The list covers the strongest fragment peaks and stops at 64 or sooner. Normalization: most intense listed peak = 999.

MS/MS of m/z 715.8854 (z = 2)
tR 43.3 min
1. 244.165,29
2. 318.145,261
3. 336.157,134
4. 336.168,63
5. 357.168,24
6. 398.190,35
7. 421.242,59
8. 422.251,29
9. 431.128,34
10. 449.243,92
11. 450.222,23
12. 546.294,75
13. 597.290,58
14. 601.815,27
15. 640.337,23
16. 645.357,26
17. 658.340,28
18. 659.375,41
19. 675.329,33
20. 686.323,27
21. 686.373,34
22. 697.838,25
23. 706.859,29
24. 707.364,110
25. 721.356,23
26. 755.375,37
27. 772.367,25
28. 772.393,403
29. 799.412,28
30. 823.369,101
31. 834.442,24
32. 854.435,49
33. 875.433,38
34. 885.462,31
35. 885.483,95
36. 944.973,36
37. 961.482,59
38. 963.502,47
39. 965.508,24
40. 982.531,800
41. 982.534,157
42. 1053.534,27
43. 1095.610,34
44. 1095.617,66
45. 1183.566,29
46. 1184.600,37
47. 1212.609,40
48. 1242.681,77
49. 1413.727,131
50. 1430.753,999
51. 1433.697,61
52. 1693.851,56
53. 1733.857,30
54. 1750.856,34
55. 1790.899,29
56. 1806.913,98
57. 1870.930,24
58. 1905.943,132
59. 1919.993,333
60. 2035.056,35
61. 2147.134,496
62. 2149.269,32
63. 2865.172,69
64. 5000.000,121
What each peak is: 982.531 y8, 772.393 y6, 318.145 b3-H2O, 336.157 b3, 707.364 precursor-NH3++, 885.483 y7, 449.243 b4, 1242.681 y10, 546.294 b5, 1095.617 y9, 421.242 a4, 659.375 b6, 755.375 y6-NH3, 675.329 y5, 885.462 b8, 965.508 y8-NH3
Call: TSFLPLPEQDRK, probability 0.99
Precursor mass error: -0.2 ppm
Share of listed intensity explained: 37%
Bonds covered: 7 of 11
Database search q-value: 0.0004
Measured neutral mass: 1429.756 Da
Stretches of unproven order: T1-S2, Q9-K12

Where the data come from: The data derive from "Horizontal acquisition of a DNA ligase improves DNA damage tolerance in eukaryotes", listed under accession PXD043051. The specimen is from Adineta vaga. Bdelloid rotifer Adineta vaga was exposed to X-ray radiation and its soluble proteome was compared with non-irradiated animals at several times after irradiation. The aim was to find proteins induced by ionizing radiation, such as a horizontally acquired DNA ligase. Conditions of this sample: material: whole animal soluble protein extract. Enzyme used for proteolysis: trypsin. Measurements were performed with timsTOF Pro as the instrument.